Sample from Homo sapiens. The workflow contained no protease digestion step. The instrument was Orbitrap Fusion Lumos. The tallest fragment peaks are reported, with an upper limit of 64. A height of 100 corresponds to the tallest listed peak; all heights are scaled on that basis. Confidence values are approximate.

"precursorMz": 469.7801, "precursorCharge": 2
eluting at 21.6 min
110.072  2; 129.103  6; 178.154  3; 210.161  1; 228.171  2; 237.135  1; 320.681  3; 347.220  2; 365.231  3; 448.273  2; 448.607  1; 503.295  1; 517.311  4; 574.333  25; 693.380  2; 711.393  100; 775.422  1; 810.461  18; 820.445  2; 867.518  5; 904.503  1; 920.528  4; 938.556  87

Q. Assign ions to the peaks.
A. 517.311 -> y(5) | 574.333 -> y(6) +G | 711.393 -> y(7) +H | 810.461 -> y(8) +V | 228.171 -> b(2) +KV | 365.231 -> b(3) +H | 693.380 -> y(7)-H2O | 210.161 -> b(2)-H2O | 347.220 -> b(3)-H2O | 938.556 -> parent | 237.135 -> internal-VH | 110.072 -> immonium H

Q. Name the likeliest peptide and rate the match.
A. KVHGSLARA (prob. 0.99)